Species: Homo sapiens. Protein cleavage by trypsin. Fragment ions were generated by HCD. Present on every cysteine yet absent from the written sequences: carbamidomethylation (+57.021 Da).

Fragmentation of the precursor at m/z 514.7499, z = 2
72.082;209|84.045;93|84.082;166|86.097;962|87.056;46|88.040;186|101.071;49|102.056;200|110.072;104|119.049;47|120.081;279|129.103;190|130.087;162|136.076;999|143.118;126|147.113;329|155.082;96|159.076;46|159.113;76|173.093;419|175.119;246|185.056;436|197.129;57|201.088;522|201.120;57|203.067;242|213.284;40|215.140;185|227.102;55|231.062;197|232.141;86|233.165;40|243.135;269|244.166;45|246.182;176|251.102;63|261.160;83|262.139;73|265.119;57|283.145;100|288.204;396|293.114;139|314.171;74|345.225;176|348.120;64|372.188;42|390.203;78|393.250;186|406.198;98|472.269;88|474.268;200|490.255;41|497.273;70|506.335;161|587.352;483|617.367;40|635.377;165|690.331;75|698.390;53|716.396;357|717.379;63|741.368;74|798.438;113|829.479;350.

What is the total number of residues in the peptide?
It has 8 residues.

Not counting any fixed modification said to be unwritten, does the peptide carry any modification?
Negative.

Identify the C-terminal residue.
Lysine, i.e. K.

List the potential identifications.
{"DDYEIFVK": "99%"}

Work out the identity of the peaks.
Imm-V 72.082; Imm-E-H2O 84.045; Imm-K-NH3 84.082; Imm-L/I 86.097; a1+ 88.040; Imm-E 102.056; Imm-F 120.081; y1-H2O+ 129.103; y1-NH3+ 130.087; Imm-Y 136.076; y1+ 147.113; a2+ 203.067; b2+ 231.062; y2+ 246.182; internal-EIF 390.203; y3+ 393.250; internal-YEI 406.198; y4+ 506.335; y5-H2O+ 617.367; y5+ 635.377; y6+ 798.438
Further peaks fit a co-eluting peptide: AELELELGR [z=2] - y1+ 175.119; b2+ 201.088; y2+ 232.141; b3+ 314.171; y3+ 345.225; y4+ 474.268; y5+ 587.352; y6+ 716.396; y7+ 829.479